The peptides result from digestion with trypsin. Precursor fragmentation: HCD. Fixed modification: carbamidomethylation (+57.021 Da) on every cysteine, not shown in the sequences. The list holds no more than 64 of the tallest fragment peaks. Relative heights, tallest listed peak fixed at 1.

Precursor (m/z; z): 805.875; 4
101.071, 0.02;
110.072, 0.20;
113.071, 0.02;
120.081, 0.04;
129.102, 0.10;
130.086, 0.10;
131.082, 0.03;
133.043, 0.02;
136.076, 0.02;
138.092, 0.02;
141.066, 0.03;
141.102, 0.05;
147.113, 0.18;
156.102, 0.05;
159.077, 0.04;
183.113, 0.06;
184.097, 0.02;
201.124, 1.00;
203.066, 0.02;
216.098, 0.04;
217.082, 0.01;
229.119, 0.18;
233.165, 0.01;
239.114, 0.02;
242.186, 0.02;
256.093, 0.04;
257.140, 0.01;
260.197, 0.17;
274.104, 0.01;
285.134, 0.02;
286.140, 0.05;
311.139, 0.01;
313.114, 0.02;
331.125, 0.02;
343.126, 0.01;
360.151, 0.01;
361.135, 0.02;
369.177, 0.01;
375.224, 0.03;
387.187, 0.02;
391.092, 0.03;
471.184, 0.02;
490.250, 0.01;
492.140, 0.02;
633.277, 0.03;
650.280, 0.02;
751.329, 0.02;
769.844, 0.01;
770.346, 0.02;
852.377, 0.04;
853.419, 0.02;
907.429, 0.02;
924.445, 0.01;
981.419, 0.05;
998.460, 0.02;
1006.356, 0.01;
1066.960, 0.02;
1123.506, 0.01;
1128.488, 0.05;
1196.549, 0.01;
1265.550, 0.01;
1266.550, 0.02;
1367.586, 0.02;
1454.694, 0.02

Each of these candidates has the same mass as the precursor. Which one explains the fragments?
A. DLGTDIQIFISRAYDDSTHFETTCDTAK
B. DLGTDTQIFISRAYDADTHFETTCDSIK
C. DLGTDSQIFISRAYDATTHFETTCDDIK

DLGTDSQIFISRAYDATTHFETTCDDIK, listed as C. Counting the matched b and y ions gives 4 for A, 5 for B and 15 for C.

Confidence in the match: confident, 99%
Interpreted peaks: 101.071: Imm-Q | 110.072: Imm-H | 120.081: Imm-F | 129.102: y1-H2O | 130.086: y1-NH3 | 131.082: internal GT-CO | 133.043: Imm-C(cam) | 136.076: Imm-Y | 141.066: internal GT-H2O | 147.113: y1 | 159.077: internal GT | 201.124: a2 | 203.066: internal DS | 216.098: internal SQ | 217.082: internal TD | 229.119: b2 | 239.114: internal TH | 242.186: y2-H2O | 256.093: internal GTD-H2O | 257.140: internal HF-CO | 260.197: y2 | 274.104: internal GTD | 285.134: internal HF | 286.140: b3 | 313.114: internal DSQ-H2O | 331.125: internal DSQ | 361.135: internal GTDS | 369.177: b4-H2O | 375.224: y3 | 387.187: b4 | 391.092: internal CDD | 490.250: y4 | 492.140: internal TCDD | 633.277: y10 2+ | 650.280: y5 | 751.329: y6 | 769.844: y13 2+ | 770.346: y13 2+ 13C | 852.377: y7 | 981.419: y8 | 1128.488: y9 | 1265.550: y10 | 1266.550: y10 13C